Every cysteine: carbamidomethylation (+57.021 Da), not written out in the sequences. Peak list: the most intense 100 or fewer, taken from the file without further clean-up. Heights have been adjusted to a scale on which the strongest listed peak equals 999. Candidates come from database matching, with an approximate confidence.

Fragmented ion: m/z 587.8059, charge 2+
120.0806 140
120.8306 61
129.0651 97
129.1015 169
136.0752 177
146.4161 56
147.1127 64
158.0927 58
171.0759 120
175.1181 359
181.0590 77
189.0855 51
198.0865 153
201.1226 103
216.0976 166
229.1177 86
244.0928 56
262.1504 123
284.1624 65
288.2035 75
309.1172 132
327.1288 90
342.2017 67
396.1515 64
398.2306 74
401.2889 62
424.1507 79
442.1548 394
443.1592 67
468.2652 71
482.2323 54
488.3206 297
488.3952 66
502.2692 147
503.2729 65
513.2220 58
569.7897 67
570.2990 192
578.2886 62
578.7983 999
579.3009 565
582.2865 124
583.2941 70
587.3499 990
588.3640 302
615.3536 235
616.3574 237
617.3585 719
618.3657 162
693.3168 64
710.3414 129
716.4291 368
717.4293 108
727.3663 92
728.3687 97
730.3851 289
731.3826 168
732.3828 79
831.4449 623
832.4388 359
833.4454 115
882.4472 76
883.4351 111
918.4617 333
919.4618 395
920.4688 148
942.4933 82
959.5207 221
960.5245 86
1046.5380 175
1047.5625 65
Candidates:
- QSQDVESLLR - very strong
PTMs: none | Formula: C48H83N15O19 | Calculated monoisotopic mass: 1173.5990 Da | Mass error: -1.5 ppm | Matched intensity: 47% | Backbone bonds with an ion: 9 of 9 | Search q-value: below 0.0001 | Protein match: CRAL-TRIO domain-containing protein (unc-73, O61528) | Residues: 1551-1560 | Neutral mass: 1173.597 Da | Order not fixed by the main ion series: none
Assignments: y1-NH3 = 158.0927, y1 = 175.1181, b2-H2O = 198.0865, internal SL = 201.1226, b2 = 216.0976, internal VE = 229.1177, internal QD = 244.0928, y2 = 288.2035, b3-NH3 = 327.1288, y3 = 401.2889, b4-NH3 = 442.1548, b4-NH3 iso1 = 443.1592, y4 = 488.3206, p-H2O 2+ = 578.7983, p-H2O 2+ iso1 = 579.3009, y5 = 617.3585, y5 iso1 = 618.3657, y6 = 716.4291, y6 iso1 = 717.4293, y7 = 831.4449, y8-NH3 = 942.4933, y8 = 959.5207, y8 iso1 = 960.5245, y9 = 1046.5380

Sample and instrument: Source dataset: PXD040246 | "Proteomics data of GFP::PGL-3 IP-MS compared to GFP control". The analysed material came from Caenorhabditis elegans. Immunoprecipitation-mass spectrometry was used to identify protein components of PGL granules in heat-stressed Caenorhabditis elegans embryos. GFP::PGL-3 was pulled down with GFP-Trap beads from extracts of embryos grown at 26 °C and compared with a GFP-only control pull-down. Experimental condition: material: embryos; treatment: heat stress (26 °C); extract: GFP-Trap immunoprecipitation. Enzyme used for proteolysis: trypsin. Instrument = Orbitrap Exploris 480; fragmentation = HCD.